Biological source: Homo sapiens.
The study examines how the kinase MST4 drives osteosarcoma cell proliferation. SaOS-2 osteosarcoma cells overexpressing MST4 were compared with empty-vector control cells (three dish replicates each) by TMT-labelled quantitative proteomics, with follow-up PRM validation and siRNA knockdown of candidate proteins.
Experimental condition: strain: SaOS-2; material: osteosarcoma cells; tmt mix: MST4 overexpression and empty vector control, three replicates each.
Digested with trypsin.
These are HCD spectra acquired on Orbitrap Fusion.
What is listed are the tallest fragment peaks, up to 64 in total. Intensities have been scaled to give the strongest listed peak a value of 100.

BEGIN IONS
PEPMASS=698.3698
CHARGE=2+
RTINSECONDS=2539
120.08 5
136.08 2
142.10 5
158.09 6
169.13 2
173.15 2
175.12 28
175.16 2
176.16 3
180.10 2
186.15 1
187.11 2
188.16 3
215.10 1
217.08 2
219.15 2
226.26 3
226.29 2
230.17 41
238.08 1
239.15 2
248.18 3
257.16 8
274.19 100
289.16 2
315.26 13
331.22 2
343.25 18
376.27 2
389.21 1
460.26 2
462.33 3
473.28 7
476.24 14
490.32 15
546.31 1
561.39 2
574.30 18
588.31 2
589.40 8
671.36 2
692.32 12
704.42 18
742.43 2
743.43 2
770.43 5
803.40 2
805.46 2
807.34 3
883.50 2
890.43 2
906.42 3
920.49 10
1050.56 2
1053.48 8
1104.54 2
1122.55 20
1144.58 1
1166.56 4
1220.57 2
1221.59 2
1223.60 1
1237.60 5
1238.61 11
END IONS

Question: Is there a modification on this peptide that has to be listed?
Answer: Yes; a TMT 6/10/11-plex tag on the N-terminus.

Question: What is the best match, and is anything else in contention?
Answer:
#1 (+229.16)-LFVDTDSDVR 0.99

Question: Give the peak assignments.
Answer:
- 274.19: y2
- 230.17: tag ion
- 175.12: y1
- 1122.55: b8
- 343.25: b1
- 704.42: b4
- 490.32: b2
- 476.24: y4
- 315.26: a1
- 692.32: y6
- 920.49: b6
- 1053.48: y9
- 257.16: y2-NH3
- 158.09: y1-NH3
- 120.08: Imm-F
- 462.33: a2
- 807.34: y7
- 906.42: y8
- 561.39: a3
- 217.08: internal DT
- 805.46: b5
- 1104.54: b8-H2O
- 187.11: internal VD-CO
- 215.10: internal VD
- 389.21: y3